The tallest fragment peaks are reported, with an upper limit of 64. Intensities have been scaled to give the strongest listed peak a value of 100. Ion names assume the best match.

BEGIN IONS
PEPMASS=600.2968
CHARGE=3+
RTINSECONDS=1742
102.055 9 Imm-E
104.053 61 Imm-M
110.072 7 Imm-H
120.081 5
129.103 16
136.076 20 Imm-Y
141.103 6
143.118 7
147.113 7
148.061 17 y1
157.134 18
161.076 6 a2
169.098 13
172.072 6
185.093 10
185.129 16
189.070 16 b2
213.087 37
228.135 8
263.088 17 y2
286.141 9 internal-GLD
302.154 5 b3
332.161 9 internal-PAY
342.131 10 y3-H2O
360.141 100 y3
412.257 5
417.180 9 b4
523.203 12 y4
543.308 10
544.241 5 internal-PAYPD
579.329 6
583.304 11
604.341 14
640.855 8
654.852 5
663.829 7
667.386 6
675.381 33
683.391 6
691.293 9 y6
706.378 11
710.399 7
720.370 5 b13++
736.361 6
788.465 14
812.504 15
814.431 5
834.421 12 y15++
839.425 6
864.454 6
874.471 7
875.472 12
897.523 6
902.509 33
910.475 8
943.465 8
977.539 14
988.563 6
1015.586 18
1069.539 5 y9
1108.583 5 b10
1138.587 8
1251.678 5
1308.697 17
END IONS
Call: MGLDLAEHKLPAYPDE 99%
Mods: none; Calculated mass: 1797.8607 Da; Precursor error: +4.4 ppm; Intensity explained: 42%; Cleavages seen: 10 of 15; Observed mass: 1797.869 Da; Stretches of unproven order: L5-E7, H8-L10, P11-A12

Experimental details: Species in the dataset: Nitratidesulfovibrio vulgaris str. Hildenborough and Methanococcus maripaludis S2. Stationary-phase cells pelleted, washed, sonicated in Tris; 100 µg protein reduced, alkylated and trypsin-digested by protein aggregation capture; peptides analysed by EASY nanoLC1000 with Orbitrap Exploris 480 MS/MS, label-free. Proteins were subjected to digestion with trypsin. Fragmentation was carried out by HCD, with Orbitrap Exploris 480 as the instrument.